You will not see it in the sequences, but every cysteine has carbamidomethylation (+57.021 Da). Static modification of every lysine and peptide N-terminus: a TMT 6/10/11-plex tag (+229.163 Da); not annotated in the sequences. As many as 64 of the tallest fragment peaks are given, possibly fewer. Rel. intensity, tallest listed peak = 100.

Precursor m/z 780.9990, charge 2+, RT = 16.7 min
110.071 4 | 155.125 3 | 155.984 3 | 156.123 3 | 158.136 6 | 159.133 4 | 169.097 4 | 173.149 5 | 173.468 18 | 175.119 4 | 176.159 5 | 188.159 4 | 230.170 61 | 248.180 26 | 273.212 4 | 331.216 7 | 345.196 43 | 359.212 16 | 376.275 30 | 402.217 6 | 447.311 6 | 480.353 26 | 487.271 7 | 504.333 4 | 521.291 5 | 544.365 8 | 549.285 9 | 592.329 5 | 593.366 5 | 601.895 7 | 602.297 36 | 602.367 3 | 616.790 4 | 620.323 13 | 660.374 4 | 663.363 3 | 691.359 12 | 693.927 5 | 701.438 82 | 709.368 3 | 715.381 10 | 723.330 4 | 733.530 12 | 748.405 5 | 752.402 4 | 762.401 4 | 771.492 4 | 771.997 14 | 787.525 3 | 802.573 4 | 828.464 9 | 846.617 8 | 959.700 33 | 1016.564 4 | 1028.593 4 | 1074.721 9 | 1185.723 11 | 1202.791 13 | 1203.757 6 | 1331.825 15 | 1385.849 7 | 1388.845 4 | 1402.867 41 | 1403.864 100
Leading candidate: EQDLLKK 0.99
Modifications: only the fixed ones
Elemental formula: C62[13C]12H128N13[15N]3O19
Intensity explained: 38%
Bonds covered: 6 of 6
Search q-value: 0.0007
Source protein: L-lactate dehydrogenase (CTHT_0055530, G0SC13)
Position in protein: 298-304
Taxon: Chaetomium thermophilum
Precursor neutral mass: 1559.983 Da
Annotated peaks:
- 230.170: tag ion
- 602.297: b(3)
- 959.700: y(4)
- 376.275: y(1)
- 480.353: y(4)^2
- 359.212: b(1)
- 771.997: p-H2O^2
- 1202.791: y(6)
- 733.530: y(2)
- 1185.723: b(6)
- 715.381: b(4)
- 1074.721: y(5)
- 828.464: b(5)
- 846.617: y(3)
- 331.216: a(1)
- 601.895: y(6)^2
- 487.271: b(2)
- 593.366: b(6)^2

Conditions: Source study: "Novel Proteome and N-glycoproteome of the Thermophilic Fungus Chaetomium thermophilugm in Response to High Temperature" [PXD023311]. In terms of species, the sample is from Thermochaetoides thermophila. Proteolytic enzyme: trypsin. Peptides were fragmented with HCD and the spectra were recorded on Q Exactive Plus.